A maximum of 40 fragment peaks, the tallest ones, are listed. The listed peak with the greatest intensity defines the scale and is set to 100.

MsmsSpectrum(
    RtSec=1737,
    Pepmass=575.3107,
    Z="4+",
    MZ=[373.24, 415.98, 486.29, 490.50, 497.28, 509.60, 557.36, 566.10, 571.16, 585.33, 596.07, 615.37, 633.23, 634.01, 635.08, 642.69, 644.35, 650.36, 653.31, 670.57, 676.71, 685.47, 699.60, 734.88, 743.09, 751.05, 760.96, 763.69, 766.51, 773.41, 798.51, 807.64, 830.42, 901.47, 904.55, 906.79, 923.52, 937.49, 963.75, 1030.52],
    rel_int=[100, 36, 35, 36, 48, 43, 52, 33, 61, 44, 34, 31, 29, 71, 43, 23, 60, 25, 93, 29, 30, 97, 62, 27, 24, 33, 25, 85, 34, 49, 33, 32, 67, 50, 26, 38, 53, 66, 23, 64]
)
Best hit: NRPEFEGAEVKDKLGAALPTR [0.99]
Chemical formula: C100H164N30O32
Theoretical neutral mass: 2297.2128 Da
Intensity explained: 63%
Cleavages seen: 13 of 20
Fragment assignments:
373.24 y3
486.29 y4
557.36 y5
685.47 y7
798.51 y8
585.33 y11++
699.60 y13++
734.88 y14++
490.50 y14+++
763.69 y15++
509.60 y15+++
676.71 y19+++
497.28 b4
644.35 b5
773.41 b6
830.42 b7
901.47 b8
1030.52 b9
751.05 b13++
807.64 b14++
963.75 b18++
642.69 b18+++
571.16 p-H2O++++

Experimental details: Recorded for this sample: run type: fraction series; organism: Candidatus Nanohaloarchaeum antarcticus with Halorubrum lacusprofundi (enrichment co-culture); material: cells (whole cell protein extract); extract: SDS-PAGE gel slice, in-gel trypsin digest; fraction: gel slice below 52 kDa. Protease used: trypsin. Note that the instrument was Orbitrap Fusion Lumos. Fragment masses are of low resolution, good to about 0.5 m/z.